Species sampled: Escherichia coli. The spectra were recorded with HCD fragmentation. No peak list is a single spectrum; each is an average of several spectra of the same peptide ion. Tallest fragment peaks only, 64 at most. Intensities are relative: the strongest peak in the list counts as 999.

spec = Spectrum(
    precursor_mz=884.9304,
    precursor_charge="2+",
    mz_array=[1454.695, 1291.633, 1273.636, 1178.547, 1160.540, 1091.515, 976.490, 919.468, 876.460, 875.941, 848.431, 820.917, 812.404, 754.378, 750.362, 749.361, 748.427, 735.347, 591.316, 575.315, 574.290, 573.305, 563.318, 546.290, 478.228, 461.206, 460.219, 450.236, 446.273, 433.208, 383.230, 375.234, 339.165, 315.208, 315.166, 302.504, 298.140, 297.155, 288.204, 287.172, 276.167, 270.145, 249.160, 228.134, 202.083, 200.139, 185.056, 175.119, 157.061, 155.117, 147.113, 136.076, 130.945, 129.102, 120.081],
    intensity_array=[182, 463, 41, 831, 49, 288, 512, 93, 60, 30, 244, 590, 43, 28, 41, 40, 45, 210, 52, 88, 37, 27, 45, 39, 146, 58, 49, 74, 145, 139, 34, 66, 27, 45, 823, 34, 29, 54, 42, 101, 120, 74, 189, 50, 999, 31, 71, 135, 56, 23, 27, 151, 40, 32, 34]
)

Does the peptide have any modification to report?
Yes, the following: carbamidomethylation on C11.

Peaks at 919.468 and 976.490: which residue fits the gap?
The separation is 57.022, consistent with glycine (G) at residue mass 57.021.

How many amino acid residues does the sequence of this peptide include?
Peptide length = 16 residues.

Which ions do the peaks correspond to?
175.119 [y1], 276.167 [y2], 375.234 [y3], 446.273 [y4], 575.315 [y5], 735.347 [y6], 848.431 [y7], 919.468 [y8], 976.490 [y9], 1091.515 [y10], 1178.547 [y11], 1291.633 [y12], 1454.695 [y13], 202.083 [b2], 315.166 [b3], 478.228 [b4], 591.316 [b5], 1160.540 [y11-H2O], 185.056 [b2-NH3], 297.155 [b3-H2O], 298.140 [b3-NH3], 460.219 [b4-H2O], 461.206 [b4-NH3], 573.305 [b5-H2O], 574.290 [b5-NH3], 287.172 [a3], 450.236 [a4], 563.318 [a5], 200.139 [internal NL-CO], 228.134 [internal NL], 136.076 [imm Y]

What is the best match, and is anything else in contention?
SNLYLSDGALC[Carbamidomethyl]EAVTR
Probability: 99%
Could also be: none in contention

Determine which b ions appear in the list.
b2, b3, b4 and b5.

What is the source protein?
Putative acyl-CoA dehydrogenase AidB (aidB, P33224), residues 18 to 33.

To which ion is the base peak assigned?
The signal at m/z 202.083 is annotated b2: the first 2 residues (SN), charge 1+.

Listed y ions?
y1, y2, y3, y4, y5, y6, y7, y8, y9, y10, y11, y12 and y13.